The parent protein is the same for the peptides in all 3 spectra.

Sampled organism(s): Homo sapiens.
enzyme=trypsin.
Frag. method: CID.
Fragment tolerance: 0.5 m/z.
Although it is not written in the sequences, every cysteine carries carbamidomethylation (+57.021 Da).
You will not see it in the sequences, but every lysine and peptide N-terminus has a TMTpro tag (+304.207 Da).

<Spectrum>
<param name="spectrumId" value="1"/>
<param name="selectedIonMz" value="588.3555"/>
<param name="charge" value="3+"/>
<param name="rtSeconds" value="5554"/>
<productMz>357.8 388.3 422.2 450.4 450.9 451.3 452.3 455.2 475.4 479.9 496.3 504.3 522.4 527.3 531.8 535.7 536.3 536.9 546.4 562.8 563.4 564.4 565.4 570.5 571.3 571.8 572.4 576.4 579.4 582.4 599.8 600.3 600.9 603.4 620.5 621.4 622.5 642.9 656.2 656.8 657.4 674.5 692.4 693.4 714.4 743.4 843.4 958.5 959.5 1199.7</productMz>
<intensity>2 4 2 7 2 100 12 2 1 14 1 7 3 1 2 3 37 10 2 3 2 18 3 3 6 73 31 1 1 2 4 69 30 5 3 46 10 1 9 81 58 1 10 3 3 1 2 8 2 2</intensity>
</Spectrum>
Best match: AQPLEDLAGLK, very strong
Ions assigned: 451.3 y1 +K; 564.4 y2 +L; 621.4 y3 +G; 692.4 y4 +A; 504.3 b2 +AQ; 714.4 b4 +PL; 958.5 b6 +ED; 479.9 b6^2; 536.3 b7^2 +L; 571.8 b8^2 +A; 1199.7 b9 +G; 600.3 b9^2; 656.8 b10^2 +L; 603.4 y3-18; 562.8 b8-18^2; 452.3 y1 M+1; 565.4 y2 M+1; 622.5 y3 M+1; 693.4 y4 M+1; 959.5 b6 M+1

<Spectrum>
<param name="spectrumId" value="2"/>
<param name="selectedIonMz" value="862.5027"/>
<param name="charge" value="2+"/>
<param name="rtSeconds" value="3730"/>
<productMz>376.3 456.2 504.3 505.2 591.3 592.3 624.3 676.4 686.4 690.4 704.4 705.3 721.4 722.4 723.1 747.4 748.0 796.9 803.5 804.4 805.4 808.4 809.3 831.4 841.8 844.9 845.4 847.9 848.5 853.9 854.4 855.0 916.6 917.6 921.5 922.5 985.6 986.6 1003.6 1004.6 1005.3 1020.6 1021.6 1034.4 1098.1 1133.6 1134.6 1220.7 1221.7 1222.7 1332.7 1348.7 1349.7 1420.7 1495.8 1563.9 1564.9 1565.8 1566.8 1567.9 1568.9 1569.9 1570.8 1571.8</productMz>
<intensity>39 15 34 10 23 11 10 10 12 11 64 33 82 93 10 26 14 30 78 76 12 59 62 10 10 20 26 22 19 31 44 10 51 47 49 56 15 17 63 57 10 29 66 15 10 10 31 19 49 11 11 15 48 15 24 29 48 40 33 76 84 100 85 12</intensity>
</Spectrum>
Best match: AQSLVISPPAPSPR, very strong
Ions assigned: 456.2 y4; 624.3 y6 +PA; 721.4 y7 +P; 808.4 y8 +S; 921.5 y9 +I; 1020.6 y10 +V; 1133.6 y11 +L; 1220.7 y12 +S; 1348.7 y13 +Q; 376.3 b1 +A; 504.3 b2 +Q; 591.3 b3 +S; 704.4 b4 +L; 803.5 b5 +V; 916.6 b6 +I; 1003.6 b7 +S; 686.4 b4-18; 985.6 b7-18; 986.6 b7-17; 676.4 a4; 505.2 b2 M+1; 592.3 b3 M+1; 705.3 b4 M+1

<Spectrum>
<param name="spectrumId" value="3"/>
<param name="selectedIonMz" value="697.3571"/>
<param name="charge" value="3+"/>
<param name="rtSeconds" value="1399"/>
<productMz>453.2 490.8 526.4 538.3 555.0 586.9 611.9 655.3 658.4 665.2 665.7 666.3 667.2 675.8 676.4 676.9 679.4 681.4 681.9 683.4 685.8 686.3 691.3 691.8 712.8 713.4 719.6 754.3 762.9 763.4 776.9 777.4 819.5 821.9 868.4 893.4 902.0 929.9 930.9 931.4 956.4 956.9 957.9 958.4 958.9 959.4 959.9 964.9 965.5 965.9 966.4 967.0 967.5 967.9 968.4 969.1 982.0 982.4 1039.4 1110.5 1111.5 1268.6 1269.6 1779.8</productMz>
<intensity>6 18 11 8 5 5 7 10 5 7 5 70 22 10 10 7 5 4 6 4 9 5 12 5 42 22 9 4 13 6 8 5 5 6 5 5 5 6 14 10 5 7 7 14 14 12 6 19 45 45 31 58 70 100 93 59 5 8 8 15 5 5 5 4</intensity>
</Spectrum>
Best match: GKGEAGNSDSMCLR, very strong
Ions assigned: 666.3 y5; 868.4 y7 +SD; 982.4 y8 +N; 1039.4 y9 +G; 1110.5 y10 +A; 490.8 b4^2; 526.4 b5^2 +A; 555.0 b6^2 +G; 655.3 b8^2 +NS; 712.8 b9^2 +D; 821.9 b11^2 +SM; 902.0 b12^2 +C; 958.9 b13^2 +L; 763.4 y6-18; 691.3 precursor-18^3; 667.2 y5 M+1; 1111.5 y10 M+1

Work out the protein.
Proliferation marker protein Ki-67 (MKI67, P46013).